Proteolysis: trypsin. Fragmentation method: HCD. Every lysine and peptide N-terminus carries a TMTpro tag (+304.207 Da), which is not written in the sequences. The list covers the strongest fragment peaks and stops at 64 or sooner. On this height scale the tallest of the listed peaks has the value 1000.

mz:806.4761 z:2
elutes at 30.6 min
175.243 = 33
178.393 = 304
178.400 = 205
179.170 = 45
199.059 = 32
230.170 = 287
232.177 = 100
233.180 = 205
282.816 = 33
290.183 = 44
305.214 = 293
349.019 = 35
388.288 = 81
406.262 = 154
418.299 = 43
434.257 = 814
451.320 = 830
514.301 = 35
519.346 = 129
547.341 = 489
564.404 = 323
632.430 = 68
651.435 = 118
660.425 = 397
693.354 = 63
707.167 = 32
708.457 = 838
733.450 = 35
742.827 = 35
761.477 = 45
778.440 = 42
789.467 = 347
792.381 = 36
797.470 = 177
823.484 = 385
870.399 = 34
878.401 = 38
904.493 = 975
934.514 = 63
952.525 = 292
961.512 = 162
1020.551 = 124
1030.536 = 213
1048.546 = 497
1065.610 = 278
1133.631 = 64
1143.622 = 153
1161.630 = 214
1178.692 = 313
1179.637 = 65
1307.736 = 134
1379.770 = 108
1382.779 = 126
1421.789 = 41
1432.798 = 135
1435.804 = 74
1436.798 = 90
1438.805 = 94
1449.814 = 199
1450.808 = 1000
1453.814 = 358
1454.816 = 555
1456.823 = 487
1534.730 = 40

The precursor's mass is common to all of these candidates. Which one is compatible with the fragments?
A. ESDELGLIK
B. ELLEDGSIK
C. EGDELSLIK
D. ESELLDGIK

B. b and y ions matched: 6 for A, 16 for B, 6 for C and 6 for D.

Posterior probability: 99%
Fragment ions:
- 451.32: y1 +K
- 564.40: y2 +I
- 651.44: y3 +S
- 708.46: y4 +G
- 823.48: y5 +D
- 952.53: y6 +E
- 1065.61: y7 +L
- 1178.69: y8 +L
- 434.26: b1 +E
- 547.34: b2 +L
- 660.43: b3 +L
- 789.47: b4 +E
- 904.49: b5 +D
- 961.51: b6 +G
- 1048.55: b7 +S
- 1161.63: b8 +I
- 934.51: y6-H2O
- 1030.54: b7-H2O
- 1143.62: b8-H2O
- 406.26: a1
- 519.35: a2
- 632.43: a3
- 761.48: a4
- 1020.55: a7
- 1133.63: a8
- 797.47: p-H2O^2+
- 305.21: whole tag